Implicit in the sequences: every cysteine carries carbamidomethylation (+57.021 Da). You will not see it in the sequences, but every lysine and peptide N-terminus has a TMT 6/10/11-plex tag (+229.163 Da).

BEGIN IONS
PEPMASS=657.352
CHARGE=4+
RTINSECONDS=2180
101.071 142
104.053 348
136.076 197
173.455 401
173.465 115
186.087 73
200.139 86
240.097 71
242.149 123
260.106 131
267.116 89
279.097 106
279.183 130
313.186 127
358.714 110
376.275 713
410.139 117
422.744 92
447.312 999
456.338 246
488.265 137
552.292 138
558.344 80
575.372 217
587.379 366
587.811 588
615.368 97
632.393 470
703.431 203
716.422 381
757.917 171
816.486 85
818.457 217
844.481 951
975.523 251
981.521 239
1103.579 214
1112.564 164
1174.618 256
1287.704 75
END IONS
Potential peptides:
1. LLMEQMQALQVMYDAGQAK (99%)
Chemical formula: C109[13C]8H194N26[15N]2O33S3
Theoretical neutral mass: 2625.3734 Da
Matched intensity: 78%
Cleavages seen: 16 of 18
From protein: Coiled-coil domain-containing protein 136 (CCDC136, Q96JN2)
Location: 680-698
Taxon: Homo sapiens
Observed mass: 2625.379 Da
Labelled peaks:
- 101.071: Imm-Q
- 104.053: Imm-M
- 136.076: Imm-Y
- 186.087: int(GQ)
- 242.149: int(LQ)
- 260.106: int(QM)
- 279.097: int(YD)
- 313.186: int(QAL)
- 376.275: y1
- 410.139: int(MYD)
- 447.312: y2
- 456.338: b2
- 558.344: y3-NH3
- 575.372: y3
- 587.379: b3
- 615.368: y4-NH3
- 632.393: y4
- 703.431: y5
- 716.422: b4
- 816.486: a5
- 818.457: y6
- 844.481: b5
- 975.523: b6
- 981.521: y7
- 1103.579: b7
- 1112.564: y8
- 1174.618: b8
- 1287.704: b9

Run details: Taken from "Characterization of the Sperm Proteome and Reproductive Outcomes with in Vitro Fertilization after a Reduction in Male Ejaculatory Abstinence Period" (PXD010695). The sample is from Homo sapiens. Proteolysis was carried out with trypsin. Spectra were recorded on Orbitrap Fusion using HCD fragmentation.